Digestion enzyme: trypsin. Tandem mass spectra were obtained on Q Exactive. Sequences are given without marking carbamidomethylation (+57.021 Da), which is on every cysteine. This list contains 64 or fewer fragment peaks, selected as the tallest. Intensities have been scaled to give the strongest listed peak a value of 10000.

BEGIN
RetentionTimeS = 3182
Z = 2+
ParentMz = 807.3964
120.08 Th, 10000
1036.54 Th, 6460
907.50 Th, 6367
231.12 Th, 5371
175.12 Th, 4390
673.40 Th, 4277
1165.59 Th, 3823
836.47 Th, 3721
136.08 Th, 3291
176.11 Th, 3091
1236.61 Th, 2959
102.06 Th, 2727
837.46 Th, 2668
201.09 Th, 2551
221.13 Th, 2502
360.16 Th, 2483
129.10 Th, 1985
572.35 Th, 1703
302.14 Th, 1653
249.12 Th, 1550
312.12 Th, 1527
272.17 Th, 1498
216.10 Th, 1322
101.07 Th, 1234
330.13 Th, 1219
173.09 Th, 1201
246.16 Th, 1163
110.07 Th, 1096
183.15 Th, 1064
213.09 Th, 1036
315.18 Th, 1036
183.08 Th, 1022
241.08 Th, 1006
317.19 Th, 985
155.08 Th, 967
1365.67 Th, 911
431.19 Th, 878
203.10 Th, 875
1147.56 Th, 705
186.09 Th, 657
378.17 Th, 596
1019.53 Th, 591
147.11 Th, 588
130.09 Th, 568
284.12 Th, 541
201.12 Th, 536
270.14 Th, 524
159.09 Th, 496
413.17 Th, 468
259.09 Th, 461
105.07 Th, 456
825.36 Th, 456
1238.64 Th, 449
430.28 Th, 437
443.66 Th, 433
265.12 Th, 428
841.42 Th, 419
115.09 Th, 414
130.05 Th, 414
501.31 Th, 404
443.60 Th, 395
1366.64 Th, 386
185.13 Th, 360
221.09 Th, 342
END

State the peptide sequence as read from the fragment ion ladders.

Precursor (2+) at m/z 807.3964: neutral mass 1612.778 Da.

y ladder, read from the C-terminal end, beginning with water plus a proton (19.018):
y1 175.12: +156.10 = R
y2 246.16: +71.04 = A
y3 317.19: +71.03 = A
y4 430.28: +113.09 = L/I
y5 501.31: +71.03 = A
y6 572.35: +71.04 = A
y7 673.40: +101.05 = T
y8 836.47: +163.07 = Y
y9 907.50: +71.03 = A
y10 1036.54: +129.04 = E
y11 1165.59: +129.05 = E
y12 1236.61: +71.02 = A
y13 1365.67: +129.06 = E
What is left from the last y ion to MH+: 248.12 = perhaps F + T (order unknown)

The b-ion series, read from the N-terminus, with a start of 1.007 (one proton):
b2 249.12: +248.11 = perhaps F + T (order unknown)
b3 378.17: +129.05 = E

Putting the steps together: {248.11}EAEEAYTAALAAR. This is not a full sequence. L = Leu or Ile.

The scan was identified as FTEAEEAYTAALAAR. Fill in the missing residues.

FT accounts for the 248.11 gap (calc. 248.116).
The peptide's calculated mass is 1612.773 Da.

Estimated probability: 99%
Fragment annotation:
ion	m/z
immonium E	102.06
immonium F	120.08
immonium Y	136.08
int(TA-H2O)	155.08
int(TA)	173.09
y1+	175.12
int(EA-H2O)	183.08
int(AL)	185.13
int(EA)	201.09
a2+	221.13
b2-H2O+	231.12
int(EE-H2O)	241.08
y2+	246.16
b2+	249.12
int(EE)	259.09
int(YT)	265.12
int(TEA-H2O)	284.12
int(TEA)	302.14
int(EAE-H2O)	312.12
y3+	317.19
int(EAE)	330.13
b3-H2O+	360.16
b3+	378.17
y4+	430.28
y5+	501.31
y6+	572.35
y7+	673.40
y8+	836.47
y9+	907.50
y10+	1036.54
y11+	1165.59
y12+	1236.61
y13+	1365.67